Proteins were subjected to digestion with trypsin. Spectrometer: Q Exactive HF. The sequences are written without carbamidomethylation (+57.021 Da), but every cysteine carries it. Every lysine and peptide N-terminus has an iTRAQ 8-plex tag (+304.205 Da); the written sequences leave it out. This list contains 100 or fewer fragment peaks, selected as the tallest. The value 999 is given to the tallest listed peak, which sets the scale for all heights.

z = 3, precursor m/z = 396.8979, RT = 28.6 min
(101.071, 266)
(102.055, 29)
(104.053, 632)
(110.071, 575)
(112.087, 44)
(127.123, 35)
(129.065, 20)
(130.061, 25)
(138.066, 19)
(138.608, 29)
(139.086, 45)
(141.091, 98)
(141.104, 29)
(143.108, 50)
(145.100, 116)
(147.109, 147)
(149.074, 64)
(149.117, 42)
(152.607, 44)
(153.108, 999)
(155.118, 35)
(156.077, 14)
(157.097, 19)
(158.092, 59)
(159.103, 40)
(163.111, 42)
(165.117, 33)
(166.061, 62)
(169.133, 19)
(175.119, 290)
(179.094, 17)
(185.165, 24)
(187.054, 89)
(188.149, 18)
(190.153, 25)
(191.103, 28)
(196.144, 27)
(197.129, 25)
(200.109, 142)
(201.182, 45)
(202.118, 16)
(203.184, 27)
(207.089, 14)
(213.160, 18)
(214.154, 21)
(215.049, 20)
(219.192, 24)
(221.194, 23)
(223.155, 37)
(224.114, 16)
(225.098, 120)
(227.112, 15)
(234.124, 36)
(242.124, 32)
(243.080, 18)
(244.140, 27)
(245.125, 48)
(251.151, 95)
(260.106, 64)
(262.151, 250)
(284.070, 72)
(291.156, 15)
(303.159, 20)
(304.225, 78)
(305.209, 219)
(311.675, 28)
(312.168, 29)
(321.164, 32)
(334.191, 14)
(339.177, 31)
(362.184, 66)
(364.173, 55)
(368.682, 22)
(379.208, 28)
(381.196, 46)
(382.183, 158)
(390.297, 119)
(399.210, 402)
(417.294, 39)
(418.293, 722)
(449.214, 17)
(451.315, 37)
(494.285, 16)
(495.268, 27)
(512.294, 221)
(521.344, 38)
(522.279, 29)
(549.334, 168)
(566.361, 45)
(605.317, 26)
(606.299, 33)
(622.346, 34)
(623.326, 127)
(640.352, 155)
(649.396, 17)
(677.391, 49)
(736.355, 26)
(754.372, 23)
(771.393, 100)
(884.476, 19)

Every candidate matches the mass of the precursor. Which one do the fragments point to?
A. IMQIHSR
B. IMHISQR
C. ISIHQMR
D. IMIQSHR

Final answer: A, IMQIHSR. Matching b and y ions: 10 for A, 5 for B, 3 for C and 7 for D.

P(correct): 0.99
Ions assigned: {"y1": 175.119, "y2": 262.151, "y3": 399.210, "y3²⁺": 200.109, "y4": 512.294, "y5": 640.352, "y6": 771.393, "b1": 418.293, "b2": 549.334, "b3": 677.391, "y1-NH3": 158.092, "y2-H2O": 244.140, "y2-NH3": 245.125, "y3-H2O": 381.196, "y3-NH3": 382.183, "y3-H2O²⁺": 191.103, "y4-H2O": 494.285, "y4-NH3": 495.268, "y5-H2O": 622.346, "y5-NH3": 623.326, "y5-H2O²⁺": 311.675, "y5-NH3²⁺": 312.168, "y6-NH3": 754.372, "a1": 390.297, "a2": 521.344, "a3": 649.396, "int(HS-H2O)": 207.089, "int(IH-CO)": 223.155, "int(HS)": 225.098, "int(IH)": 251.151, "int(MQ)": 260.106, "int(QIH)": 379.208, "Q immonium": 101.071, "M immonium": 104.053, "H immonium": 110.071, "R-NH3 immonium": 112.087}